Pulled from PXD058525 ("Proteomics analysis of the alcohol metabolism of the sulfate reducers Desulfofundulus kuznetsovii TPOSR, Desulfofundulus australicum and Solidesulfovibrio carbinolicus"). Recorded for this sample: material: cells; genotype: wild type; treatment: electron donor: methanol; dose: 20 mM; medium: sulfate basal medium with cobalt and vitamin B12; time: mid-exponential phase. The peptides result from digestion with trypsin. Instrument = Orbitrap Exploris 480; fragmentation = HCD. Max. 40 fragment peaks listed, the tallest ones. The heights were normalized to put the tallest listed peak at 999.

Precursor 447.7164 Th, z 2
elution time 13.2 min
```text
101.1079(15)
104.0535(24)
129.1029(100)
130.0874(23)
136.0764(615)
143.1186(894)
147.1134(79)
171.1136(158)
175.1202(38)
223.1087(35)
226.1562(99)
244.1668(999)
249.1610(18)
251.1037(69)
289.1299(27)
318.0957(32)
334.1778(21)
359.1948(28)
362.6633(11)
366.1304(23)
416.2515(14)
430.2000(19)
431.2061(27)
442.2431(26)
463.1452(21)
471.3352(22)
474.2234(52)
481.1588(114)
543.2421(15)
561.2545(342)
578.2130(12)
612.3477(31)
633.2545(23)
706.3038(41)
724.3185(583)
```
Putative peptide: GLYSDDPK
Conf.: confident, 99%
Modifications: none
Matched intensity: 94%
Backbone bonds with an ion: 6 of 7
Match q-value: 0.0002
Neutral mass: 893.418 Da
Order taken from the database: G1-L2
Fragment matches: {"imm K": 101.1079, "y1-H2O": 129.1029, "y1-NH3": 130.0874, "imm Y": 136.0764, "a2": 143.1186, "y1": 147.1134, "b2": 171.1136, "int YS-CO": 223.1087, "y2-H2O": 226.1562, "y2": 244.1668, "int YS": 251.1037, "int SDD": 318.0957, "b3": 334.1778, "y3": 359.1948, "y6++": 362.6633, "int YSD": 366.1304, "y4": 474.2234, "int YSDD": 481.1588, "y5-H2O": 543.2421, "y5": 561.2545, "b6-H2O": 633.2545, "y6-H2O": 706.3038, "y6": 724.3185}